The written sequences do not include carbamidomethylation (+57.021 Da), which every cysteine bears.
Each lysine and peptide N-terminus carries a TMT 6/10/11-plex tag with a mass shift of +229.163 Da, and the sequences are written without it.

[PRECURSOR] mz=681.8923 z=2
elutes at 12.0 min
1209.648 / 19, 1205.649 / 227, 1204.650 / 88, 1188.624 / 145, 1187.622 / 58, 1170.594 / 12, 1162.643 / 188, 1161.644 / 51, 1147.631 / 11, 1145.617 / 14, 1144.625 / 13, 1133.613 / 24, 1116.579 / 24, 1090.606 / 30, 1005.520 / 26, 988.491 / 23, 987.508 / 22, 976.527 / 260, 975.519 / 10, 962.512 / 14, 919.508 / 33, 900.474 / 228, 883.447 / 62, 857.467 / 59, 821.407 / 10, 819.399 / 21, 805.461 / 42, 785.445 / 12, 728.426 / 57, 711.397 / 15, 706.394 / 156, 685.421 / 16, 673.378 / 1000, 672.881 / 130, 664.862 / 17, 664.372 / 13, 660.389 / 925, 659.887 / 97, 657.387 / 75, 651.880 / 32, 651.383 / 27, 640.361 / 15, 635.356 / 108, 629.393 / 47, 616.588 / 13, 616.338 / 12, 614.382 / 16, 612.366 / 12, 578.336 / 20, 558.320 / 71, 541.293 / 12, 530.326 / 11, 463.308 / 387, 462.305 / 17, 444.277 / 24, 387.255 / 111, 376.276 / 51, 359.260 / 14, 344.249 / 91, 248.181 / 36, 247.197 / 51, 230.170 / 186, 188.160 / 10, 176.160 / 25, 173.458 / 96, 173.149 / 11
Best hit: R(cit)GNVAGDSK - fairly confident, 90%
Molecular formula: C51[13C]8H101N15[15N]2O19
Theoretical neutral mass: 1361.7669 Da
Explained intensity: 55%
Cleavages seen: 8 of 8
Marked peaks: 230.17 intact tag, 359.26 a1, 376.28 y1, 387.26 b1, 444.28 b2, 463.31 y2, 530.33 a3, 541.29 b3-NH3, 558.32 b3, 578.34 y3, 629.39 a4, 635.36 y4, 640.36 b4-NH3, 657.39 b4, 672.88 parent-H2O++, 673.38 parent-NH3++, 706.39 y5, 711.40 b5-NH3, 728.43 b5, 785.45 b6, 805.46 y6, 883.45 b7-NH3, 900.47 b7, 919.51 y7, 976.53 y8, 987.51 b8

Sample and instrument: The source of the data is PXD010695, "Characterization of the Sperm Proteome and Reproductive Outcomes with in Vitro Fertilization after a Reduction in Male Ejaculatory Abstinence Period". The sample was sourced from Homo sapiens. Sample details: material: sperm from semen; clinical group: normal. Proteins were proteolysed with trypsin. The instrument in this experiment was Orbitrap Fusion; ions were fragmented by HCD.